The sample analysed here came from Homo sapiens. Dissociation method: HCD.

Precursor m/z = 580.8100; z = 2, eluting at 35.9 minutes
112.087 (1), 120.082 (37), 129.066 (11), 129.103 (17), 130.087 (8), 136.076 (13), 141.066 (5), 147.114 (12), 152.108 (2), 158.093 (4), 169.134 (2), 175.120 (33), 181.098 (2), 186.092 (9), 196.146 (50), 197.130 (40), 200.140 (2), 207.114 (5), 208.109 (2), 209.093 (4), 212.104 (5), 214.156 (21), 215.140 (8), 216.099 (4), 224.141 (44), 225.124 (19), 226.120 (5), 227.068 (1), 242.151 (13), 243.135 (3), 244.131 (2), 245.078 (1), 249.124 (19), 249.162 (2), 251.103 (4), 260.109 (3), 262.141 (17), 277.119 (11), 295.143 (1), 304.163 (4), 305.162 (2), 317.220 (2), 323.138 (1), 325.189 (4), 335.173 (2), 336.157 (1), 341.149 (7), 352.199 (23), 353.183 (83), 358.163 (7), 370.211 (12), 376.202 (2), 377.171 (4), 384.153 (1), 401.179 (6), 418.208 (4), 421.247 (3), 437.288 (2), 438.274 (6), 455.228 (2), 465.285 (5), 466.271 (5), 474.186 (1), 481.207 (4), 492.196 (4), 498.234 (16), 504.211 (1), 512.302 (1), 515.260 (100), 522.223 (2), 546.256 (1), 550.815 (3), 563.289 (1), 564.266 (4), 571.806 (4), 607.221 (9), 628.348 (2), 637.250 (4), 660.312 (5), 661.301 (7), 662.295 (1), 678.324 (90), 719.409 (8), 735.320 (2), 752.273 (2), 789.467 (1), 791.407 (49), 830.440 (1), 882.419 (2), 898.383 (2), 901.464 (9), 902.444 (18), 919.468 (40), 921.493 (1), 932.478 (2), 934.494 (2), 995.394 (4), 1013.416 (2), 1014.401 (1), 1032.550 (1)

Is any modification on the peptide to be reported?
The answer is no.

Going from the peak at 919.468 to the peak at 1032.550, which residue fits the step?
Gap of 113.082 observed, consistent with residue mass 113.084 for leucine or isoleucine (L/I).

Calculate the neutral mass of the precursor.
The expression (m/z − 1.00728) × 2 evaluates to 1159.605 Da.

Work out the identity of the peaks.
y1 +R 175.120 | y2 +E 304.163 | y3 +N 418.208 | y4 +P 515.260 | y5 +Y 678.324 | y6 +I 791.407 | y7 +Q 919.468 | y8 +L 1032.550 | b2 +QL 242.151 | b3 +Q 370.211 | y1-NH3 158.093 | y3-NH3 401.179 | y4-NH3 498.234 | y5-H2O 660.312 | y5-NH3 661.301 | y7-H2O 901.464 | y7-NH3 902.444 | b2-H2O 224.141 | b2-NH3 225.124 | b3-H2O 352.199 | b3-NH3 353.183 | b4-H2O 465.285 | b4-NH3 466.271 | b5-H2O 628.348 | a2 214.156 | parent-H2O++ 571.806 | internal PN 212.104 | internal PNE-H2O 323.138 | internal PNE 341.149 | internal YPNE 504.211 | imm(R-NH3) 112.087 | imm(Y) 136.076

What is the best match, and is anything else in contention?
QLQIYPNER
Reliability: 0.99

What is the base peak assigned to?
It is y4 at m/z 515.260: the last 4 residues (PNER), charge 1+.

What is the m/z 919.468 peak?
At m/z 919.468 the ion is y7, which denotes the last 7 residues (QIYPNER), charge 1+.

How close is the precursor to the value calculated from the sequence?
m/z (calc) = 580.8066; error = +5.9 ppm.

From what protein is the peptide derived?
Dipeptidyl peptidase 9 (DPP9, Q86TI2), residues 831 to 839.